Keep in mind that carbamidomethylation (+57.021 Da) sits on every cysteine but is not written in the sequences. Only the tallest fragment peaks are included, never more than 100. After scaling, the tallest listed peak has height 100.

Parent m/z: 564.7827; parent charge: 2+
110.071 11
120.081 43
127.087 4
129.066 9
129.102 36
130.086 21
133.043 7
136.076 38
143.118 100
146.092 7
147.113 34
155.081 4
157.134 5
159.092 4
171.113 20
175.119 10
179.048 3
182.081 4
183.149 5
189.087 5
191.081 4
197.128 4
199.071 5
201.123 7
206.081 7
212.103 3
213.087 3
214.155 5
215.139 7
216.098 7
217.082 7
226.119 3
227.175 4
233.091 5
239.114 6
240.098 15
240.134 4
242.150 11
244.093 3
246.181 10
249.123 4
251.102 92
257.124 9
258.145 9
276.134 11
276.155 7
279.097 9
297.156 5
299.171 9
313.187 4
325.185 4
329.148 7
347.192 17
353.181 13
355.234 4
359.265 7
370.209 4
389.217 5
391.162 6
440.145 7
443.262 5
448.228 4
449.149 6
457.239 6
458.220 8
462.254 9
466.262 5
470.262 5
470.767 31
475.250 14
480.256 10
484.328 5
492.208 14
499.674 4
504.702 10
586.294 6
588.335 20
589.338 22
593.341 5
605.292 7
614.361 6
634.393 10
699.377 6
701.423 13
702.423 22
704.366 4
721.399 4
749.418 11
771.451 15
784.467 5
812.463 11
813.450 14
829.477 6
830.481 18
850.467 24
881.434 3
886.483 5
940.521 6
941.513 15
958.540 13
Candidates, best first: {"DYTDFQIVK": 0.85, "anything else": 0.15}
Mods: none | Formula: C52H77N11O17 | Monoisotopic mass: 1127.5499 Da | Error: +0.8 ppm | Share of listed intensity explained: 32% | Cleavages seen: 6 of 8 | Neutral mass: 1127.551 Da
Fragment ions:
- Imm-F, 120.081
- y1-H2O+, 129.102
- y1-NH3+, 130.086
- Imm-Y, 136.076
- y1+, 147.113
- y2+, 246.181
- a2+, 251.102
- b2+, 279.097
- y3+, 359.265
- internal FQI, 389.217
- internal DFQ, 391.162
- internal TDFQ, 492.208
- y5+, 634.393
- y6+, 749.418
- y7+, 850.467

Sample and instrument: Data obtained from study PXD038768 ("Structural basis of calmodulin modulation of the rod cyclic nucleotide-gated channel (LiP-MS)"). Taxon: Bos taurus. Rod outer segments in LiP buffer, calmodulin titration, 5 min proteinase K or water, boiled, deoxycholate, TCEP/iodoacetamide, trypsin/Lys-C, C18 cleanup; Easy-nLC 1200 C18 120 min gradient, Orbitrap Exploris 480, 41-window DIA; pooled DDA for library. Experimental condition: material: rod outer segment membranes. Proteolysis was carried out with trypsin. The instrument was Orbitrap Exploris 480, and the fragmentation method was HCD.